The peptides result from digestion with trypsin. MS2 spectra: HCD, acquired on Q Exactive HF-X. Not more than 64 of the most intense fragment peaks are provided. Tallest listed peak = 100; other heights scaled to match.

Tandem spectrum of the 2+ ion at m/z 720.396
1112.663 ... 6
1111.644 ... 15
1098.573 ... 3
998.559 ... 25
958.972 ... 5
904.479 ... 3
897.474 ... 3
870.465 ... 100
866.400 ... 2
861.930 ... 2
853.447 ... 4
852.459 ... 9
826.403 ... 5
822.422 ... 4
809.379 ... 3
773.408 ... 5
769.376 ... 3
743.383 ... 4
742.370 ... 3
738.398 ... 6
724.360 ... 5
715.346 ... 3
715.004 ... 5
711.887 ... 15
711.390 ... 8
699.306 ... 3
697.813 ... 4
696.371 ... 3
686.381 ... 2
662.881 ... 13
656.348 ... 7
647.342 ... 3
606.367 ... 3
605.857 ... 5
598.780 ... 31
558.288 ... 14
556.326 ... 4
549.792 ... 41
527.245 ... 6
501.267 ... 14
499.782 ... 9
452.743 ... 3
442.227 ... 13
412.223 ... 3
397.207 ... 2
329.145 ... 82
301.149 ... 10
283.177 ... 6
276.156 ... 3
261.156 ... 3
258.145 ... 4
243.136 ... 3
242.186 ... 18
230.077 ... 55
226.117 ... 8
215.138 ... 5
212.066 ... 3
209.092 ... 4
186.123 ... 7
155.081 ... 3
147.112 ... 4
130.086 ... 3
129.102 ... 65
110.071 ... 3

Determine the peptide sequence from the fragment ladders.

For the precursor at m/z 720.396 in charge state 2+, the neutral mass is 1438.777 Da.

y-ion ladder, read starting at the C-terminus, from H2O plus a proton (19.018):
y1 147.112: +128.094 = K
y2 276.156: +129.044 = E
y4 501.267: +225.111 = maybe P + Q; order not shown
y5 558.288: +57.021 = G
y6 686.381: +128.093 = K
y7 773.408: +87.027 = S
y8 870.465: +97.057 = P
y9 998.559: +128.094 = K
y10 1111.644: +113.085 = L/I
Gap between the last y ion and the whole peptide (MH+): 328.14 = unidentified residues

We read the b series from the N-terminus, starting from a proton (1.007):
b2 230.077: +229.070 = maybe D + N; order not shown
b3 329.145: +99.068 = V
b4 442.227: +113.082 = L/I

Reading, N- to C-terminus: [gap 229.070]VLKPSKG[gap 225.111]EK (unresolved stretches are given as masses). Mass does not tell L from I, so L stands for either.

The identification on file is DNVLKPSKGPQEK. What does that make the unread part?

Gap 229.070 -> DN (229.070)
Gap 225.111 -> PQ (225.111)
The peptide's calculated mass is 1438.778 Da.

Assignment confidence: 99%
Annotated peaks:
y1: 147.112
y2: 276.156
y4: 501.267
y5: 558.288
y6: 686.381
y7: 773.408
y8: 870.465
y9: 998.559
y9^2+: 499.782
y10: 1111.644
y10^2+: 556.326
y11^2+: 605.857
y12^2+: 662.881
b2: 230.077
b3: 329.145
b4: 442.227
b12^2+: 647.342
y1-H2O: 129.102
y1-NH3: 130.086
y2-H2O: 258.145
y8-H2O: 852.459
b2-H2O: 212.066
a3: 301.149
p-H2O^2+: 711.390
p-NH3^2+: 711.887
internal GP: 155.081
internal KG: 186.123
internal PQ: 226.117
internal LK: 242.186
internal KGP: 283.177